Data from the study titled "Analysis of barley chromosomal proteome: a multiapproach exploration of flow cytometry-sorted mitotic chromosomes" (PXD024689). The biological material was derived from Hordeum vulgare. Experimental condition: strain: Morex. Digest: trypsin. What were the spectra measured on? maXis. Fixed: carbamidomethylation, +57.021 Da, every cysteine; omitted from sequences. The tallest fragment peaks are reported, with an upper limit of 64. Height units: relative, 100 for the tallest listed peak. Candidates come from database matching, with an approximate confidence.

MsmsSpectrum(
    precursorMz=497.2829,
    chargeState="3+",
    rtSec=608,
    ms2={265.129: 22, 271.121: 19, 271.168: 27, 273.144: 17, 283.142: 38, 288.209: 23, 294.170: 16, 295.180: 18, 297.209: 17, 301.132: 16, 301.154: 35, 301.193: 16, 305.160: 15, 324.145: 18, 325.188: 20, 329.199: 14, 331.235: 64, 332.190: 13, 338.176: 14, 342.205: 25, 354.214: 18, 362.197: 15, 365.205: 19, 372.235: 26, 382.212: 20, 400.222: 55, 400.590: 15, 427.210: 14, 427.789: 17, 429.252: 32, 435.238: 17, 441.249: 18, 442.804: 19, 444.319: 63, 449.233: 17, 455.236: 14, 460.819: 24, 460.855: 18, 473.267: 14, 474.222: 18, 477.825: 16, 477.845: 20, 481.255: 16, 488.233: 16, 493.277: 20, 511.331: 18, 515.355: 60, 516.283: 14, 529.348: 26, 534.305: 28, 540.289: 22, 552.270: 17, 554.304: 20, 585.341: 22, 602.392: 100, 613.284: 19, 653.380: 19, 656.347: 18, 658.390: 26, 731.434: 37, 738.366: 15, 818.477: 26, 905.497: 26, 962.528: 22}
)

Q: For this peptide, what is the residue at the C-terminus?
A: Lysine (K).

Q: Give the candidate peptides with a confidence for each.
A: KGDKVGSSESALLAK - 0.99

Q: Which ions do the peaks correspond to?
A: b3-H2O at 283.142; b3 at 301.154; y3 at 331.235; int GDKV at 400.222; b4 at 429.252; y4 at 444.319; b10(2+) at 488.233; y5 at 515.355; b6 at 585.341; y6 at 602.392; y7 at 731.434; y8 at 818.477; y9 at 905.497; y10 at 962.528

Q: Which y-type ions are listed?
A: y3, y4, y5, y6, y7, y8, y9 and y10.

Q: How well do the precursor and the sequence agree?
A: The m/z calculates to 497.2789, so the error is +8.1 ppm.